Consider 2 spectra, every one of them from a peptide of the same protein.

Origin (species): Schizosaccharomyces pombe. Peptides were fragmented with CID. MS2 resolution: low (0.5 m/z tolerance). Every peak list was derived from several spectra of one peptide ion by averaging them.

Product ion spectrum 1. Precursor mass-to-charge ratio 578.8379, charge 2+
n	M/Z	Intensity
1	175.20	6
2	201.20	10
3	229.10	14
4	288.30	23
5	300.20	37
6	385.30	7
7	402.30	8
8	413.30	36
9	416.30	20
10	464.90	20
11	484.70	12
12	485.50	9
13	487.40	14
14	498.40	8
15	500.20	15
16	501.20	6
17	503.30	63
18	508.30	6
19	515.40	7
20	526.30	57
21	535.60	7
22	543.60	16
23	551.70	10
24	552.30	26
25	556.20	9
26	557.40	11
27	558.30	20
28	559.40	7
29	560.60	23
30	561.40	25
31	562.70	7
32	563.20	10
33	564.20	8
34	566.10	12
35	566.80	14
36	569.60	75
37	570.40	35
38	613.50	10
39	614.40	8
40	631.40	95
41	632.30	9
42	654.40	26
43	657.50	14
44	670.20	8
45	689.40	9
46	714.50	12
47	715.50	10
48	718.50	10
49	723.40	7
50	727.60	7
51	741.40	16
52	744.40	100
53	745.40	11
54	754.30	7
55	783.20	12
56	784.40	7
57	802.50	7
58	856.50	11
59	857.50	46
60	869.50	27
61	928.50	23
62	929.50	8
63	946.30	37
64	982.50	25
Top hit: DLALLQSQLR (very high, 99%)
Matched peaks:
175.20	y1
288.30	y2
416.30	y3
503.30	y4
631.40	y5
744.40	y6
857.50	y7
928.50	y8
464.90	y8(2+)
229.10	b2
300.20	b3
413.30	b4
526.30	b5
654.40	b6
741.40	b7
869.50	b8
982.50	b9
508.30	b5-H2O
723.40	b7-H2O
201.20	a2
385.30	a4
498.40	a5
569.60	precursor-H2O(2+)
632.30	y5 M+1
745.40	y6 M+1
929.50	y8 M+1

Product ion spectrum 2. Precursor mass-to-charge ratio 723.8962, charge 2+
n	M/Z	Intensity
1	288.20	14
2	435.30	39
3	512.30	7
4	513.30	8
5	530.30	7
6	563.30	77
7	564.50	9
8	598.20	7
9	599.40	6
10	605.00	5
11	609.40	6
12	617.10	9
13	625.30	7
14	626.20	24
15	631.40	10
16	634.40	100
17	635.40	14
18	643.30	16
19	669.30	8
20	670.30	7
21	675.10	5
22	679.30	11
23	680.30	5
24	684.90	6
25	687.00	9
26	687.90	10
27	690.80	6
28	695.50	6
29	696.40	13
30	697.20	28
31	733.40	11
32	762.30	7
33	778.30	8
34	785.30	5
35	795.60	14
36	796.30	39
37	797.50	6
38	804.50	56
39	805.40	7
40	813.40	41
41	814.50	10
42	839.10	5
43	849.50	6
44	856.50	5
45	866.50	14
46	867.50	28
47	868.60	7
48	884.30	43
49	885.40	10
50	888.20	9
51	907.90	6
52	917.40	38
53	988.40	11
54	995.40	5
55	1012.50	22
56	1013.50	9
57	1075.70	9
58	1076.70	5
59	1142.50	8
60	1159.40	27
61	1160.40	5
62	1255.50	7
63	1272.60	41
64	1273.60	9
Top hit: ANWSALAVAQFLR (very high, 99%)
Matched peaks:
288.20	y2
435.30	y3
563.30	y4
634.40	y5
733.40	y6
804.50	y7
917.40	y8
988.40	y9
1075.70	y10
631.40	y11(2+)
530.30	b5
643.30	b6
813.40	b8
884.30	b9
1012.50	b10
1159.40	b11
1272.60	b12
512.30	b5-H2O
513.30	b5-NH3
625.30	b6-H2O
626.20	b6-NH3
696.40	b7-H2O
697.20	b7-NH3
796.30	b8-NH3
866.50	b9-H2O
867.50	b9-NH3
995.40	b10-NH3
1142.50	b11-NH3
1255.50	b12-NH3
856.50	a9
635.40	y5 M+1
805.40	y7 M+1
814.50	b8 M+1
868.60	b9-NH3 M+1
885.40	b9 M+1
1013.50	b10 M+1
1076.70	y10 M+1
1160.40	b11 M+1
1273.60	b12 M+1

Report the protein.
N-terminal acetyltransferase A complex subunit nat1 (nat1, O74985).

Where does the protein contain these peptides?
DLALLQSQLR (117-126), ANWSALAVAQFLR (147-159).

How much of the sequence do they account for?
Covered residues: 23/729 (3%).